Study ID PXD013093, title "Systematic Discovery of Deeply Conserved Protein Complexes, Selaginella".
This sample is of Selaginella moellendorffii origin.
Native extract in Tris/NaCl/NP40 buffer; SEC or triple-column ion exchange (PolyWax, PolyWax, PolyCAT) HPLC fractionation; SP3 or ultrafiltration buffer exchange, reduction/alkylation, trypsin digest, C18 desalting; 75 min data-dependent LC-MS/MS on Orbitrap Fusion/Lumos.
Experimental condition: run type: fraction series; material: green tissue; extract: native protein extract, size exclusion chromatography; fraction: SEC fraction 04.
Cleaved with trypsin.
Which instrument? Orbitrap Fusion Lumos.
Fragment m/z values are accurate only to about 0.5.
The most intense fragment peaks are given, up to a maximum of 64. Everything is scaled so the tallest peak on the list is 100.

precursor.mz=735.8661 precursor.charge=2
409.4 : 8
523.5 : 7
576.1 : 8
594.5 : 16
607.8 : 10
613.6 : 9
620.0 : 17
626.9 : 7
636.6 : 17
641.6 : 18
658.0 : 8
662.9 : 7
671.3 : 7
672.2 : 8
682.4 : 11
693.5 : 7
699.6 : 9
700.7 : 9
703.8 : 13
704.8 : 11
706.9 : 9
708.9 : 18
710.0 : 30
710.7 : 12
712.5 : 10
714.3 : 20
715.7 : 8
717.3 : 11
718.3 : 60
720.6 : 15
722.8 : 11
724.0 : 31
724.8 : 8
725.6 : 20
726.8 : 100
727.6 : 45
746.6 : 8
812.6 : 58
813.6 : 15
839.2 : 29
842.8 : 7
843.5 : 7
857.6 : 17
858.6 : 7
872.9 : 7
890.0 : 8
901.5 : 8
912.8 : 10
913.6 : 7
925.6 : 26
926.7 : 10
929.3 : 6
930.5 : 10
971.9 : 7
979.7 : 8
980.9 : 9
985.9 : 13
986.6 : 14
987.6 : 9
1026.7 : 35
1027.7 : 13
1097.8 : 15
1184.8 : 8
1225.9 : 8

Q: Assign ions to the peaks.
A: [(523.5, "y5"), (594.5, "y6"), (725.6, "y7"), (812.6, "y8"), (925.6, "y9"), (1026.7, "y10"), (1097.8, "y11"), (1184.8, "y12"), (672.2, "y14^2"), (746.6, "b9"), (641.6, "b8-H2O"), (930.5, "b11-H2O"), (726.8, "p-H2O^2"), (813.6, "y8+i"), (926.7, "y9+i"), (1027.7, "y10+i")]

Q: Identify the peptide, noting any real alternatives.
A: AGTGSATLSMAYAAAK (99%)

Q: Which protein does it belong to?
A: Malate dehydrogenase (MDH1-1, D8RHW2), residues 257 to 272.

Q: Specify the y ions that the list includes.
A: y5, y6, y7, y8, y9, y10, y11, y12 and y14.

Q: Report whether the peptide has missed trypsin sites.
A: It has none.

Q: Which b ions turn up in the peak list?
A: b9.